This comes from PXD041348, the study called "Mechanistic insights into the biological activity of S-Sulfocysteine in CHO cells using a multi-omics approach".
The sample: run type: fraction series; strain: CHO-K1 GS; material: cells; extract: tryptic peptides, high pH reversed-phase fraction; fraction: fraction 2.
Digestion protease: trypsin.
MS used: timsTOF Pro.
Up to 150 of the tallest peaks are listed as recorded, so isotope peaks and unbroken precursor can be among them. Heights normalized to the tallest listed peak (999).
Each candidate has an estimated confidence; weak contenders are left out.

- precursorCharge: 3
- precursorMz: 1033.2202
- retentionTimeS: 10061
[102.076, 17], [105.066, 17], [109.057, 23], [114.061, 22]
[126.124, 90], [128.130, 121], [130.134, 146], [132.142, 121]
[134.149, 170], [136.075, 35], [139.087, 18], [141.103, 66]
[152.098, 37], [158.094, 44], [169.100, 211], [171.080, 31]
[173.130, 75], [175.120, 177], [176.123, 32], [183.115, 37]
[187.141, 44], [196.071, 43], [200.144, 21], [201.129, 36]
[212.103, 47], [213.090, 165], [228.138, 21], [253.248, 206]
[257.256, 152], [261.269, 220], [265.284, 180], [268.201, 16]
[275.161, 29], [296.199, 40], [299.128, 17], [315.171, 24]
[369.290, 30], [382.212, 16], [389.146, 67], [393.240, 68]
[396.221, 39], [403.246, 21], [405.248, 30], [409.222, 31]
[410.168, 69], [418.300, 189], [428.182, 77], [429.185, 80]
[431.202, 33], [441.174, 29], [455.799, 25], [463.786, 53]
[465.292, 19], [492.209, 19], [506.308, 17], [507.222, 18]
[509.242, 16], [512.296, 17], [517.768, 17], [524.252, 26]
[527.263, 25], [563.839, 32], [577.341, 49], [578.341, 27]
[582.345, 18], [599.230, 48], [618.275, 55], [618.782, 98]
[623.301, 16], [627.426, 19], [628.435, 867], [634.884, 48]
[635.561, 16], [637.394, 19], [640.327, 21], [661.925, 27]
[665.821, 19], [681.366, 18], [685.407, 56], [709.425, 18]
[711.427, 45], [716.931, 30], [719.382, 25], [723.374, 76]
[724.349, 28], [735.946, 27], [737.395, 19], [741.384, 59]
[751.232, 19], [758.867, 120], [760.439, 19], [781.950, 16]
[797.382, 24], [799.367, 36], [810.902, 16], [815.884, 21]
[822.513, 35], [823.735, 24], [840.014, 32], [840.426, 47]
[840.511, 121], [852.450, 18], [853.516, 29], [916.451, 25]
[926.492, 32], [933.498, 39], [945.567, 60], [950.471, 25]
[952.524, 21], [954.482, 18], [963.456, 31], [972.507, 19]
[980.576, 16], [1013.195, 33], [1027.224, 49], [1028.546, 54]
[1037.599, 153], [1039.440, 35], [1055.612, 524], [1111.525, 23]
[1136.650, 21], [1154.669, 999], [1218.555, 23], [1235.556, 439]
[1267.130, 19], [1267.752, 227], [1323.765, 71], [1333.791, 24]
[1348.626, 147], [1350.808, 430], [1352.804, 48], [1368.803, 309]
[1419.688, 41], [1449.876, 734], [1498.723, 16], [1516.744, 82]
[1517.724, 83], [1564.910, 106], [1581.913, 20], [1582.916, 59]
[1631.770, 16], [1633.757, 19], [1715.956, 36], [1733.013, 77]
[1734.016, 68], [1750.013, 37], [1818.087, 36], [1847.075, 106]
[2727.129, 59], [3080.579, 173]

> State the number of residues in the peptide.
Residues: 26.

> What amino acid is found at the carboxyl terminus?
That is arginine (R).

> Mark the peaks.
reporter ion	126.124
reporter ion	128.130
reporter ion	130.134
reporter ion	132.142
reporter ion	134.149
Y immonium	136.075
y1-NH3	158.094
y1	175.120
y1 isotope	176.123
int NP	212.103
int VNPA	382.212
y3	409.222
b1	418.300
int PDSQ	428.182
y4-NH3	507.222
y4	524.252
y11^2+	618.275
b3	628.435
int PDSQVL	640.327
y12-H2O^2+	665.821
y14^2+	758.867
y15^2+	815.884
b5-H2O	822.513
b5	840.511
y18^2+	972.507
precursor-H2O^3+	1027.224
b7-H2O	1037.599
y9	1039.440
b7	1055.612
b8-H2O	1136.650
b8	1154.669
y11	1235.556
b9	1267.752
y12	1348.626
b10-H2O	1350.808
b10	1368.803
y13	1419.688
b11-H2O	1449.876
y14-H2O	1498.723
y14	1516.744
b12-NH3	1564.910
b12	1581.913
b14-NH3	1733.013
b14-NH3 isotope	1734.016
b14	1750.013

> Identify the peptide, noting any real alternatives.
- [TMTpro]-LPIPDSQVLTVNPALPVEDAAEDYAR - 99%

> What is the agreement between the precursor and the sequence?
The expected m/z is 1033.2174, making the error +2.7 ppm.

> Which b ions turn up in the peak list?
b1, b3, b5, b7, b8, b9, b10, b12 and b14.

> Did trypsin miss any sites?
No.